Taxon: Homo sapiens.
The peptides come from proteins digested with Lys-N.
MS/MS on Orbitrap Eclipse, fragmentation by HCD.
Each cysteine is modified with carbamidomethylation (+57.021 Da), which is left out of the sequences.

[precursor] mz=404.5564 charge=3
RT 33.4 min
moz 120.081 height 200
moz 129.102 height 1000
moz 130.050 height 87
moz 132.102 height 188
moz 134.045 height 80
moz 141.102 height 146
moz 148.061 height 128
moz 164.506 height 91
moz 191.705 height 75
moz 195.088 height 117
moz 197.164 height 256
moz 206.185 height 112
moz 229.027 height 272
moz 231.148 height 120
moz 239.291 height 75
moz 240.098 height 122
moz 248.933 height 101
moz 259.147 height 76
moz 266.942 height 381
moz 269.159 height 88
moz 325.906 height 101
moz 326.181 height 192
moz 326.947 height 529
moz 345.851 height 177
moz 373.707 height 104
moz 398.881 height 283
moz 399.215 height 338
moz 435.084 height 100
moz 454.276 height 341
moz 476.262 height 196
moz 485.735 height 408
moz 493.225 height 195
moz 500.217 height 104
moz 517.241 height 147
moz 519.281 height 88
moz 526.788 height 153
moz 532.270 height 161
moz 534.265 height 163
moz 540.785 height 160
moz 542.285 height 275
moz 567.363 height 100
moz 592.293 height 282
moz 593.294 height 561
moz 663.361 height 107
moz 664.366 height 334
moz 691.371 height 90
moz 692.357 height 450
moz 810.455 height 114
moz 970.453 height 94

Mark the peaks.
* 132.102 = y1
* 269.159 = y2
* 326.181 = y3
* 398.881 = prec-NH3 3+
* 399.215 = prec-NH3 3+ M+1
* 454.276 = y4
* 485.735 = y8 2+
* 500.217 = b4-NH3
* 517.241 = b4
* 532.270 = b9-NH3 2+
* 540.785 = b9 2+
* 542.285 = y9 2+
* 567.363 = y5
* 810.455 = y7

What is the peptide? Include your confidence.
KICDQLKGHL
Assignment confidence: 0.99
Not ruled out: n/a

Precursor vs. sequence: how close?
Error in ppm: -1.5 (calculated m/z 404.5570).